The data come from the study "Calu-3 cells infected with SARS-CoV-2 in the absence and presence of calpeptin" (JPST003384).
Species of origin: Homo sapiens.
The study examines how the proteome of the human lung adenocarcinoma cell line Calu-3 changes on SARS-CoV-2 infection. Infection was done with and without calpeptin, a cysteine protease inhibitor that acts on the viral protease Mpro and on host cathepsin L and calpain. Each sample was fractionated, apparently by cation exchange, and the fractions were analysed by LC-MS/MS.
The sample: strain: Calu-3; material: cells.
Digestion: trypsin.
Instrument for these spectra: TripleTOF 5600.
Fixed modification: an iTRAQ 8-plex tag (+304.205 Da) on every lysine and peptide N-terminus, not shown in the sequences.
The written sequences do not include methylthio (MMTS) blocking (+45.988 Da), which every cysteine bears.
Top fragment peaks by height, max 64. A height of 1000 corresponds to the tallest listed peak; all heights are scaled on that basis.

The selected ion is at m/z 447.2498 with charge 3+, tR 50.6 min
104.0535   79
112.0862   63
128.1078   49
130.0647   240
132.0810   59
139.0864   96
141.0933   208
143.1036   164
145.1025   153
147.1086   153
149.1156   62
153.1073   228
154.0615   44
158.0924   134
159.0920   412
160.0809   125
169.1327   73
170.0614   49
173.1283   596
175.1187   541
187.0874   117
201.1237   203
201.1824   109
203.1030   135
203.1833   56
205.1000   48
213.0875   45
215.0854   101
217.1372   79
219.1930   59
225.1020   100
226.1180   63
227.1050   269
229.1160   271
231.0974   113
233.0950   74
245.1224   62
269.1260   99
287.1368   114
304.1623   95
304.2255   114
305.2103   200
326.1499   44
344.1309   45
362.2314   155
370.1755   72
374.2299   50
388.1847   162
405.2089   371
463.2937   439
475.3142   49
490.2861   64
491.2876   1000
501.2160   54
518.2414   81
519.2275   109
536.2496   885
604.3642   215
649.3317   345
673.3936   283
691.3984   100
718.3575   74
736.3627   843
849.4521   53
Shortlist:
- WISIMTER (firm)
Modified residues: only the fixed ones | Formula: C53[13C]7H98N15[15N]O16S | Share of listed intensity explained: 69% | Neutral mass: 1338.728 Da
Peak labels:
  104.0535 immonium M
  112.0862 immonium R-NH3
  158.0924 y1-NH3
  159.0920 immonium W
  173.1283 int(IS-CO)
  175.1187 y1
  201.1237 int(IS)
  203.1030 int(TE-CO)
  205.1000 int(MT-CO)
  213.0875 int(TE-H2O)
  215.0854 int(MT-H2O)
  231.0974 int(TE)
  233.0950 int(MT)
  287.1368 y2-NH3
  304.1623 y2
  305.2103 tag ion
  388.1847 y3-NH3
  405.2089 y3
  463.2937 a1
  491.2876 b1
  518.2414 y4-H2O
  519.2275 y4-NH3
  536.2496 y4
  604.3642 b2
  649.3317 y5
  673.3936 b3-H2O
  691.3984 b3
  718.3575 y6-H2O
  736.3627 y6
  849.4521 y7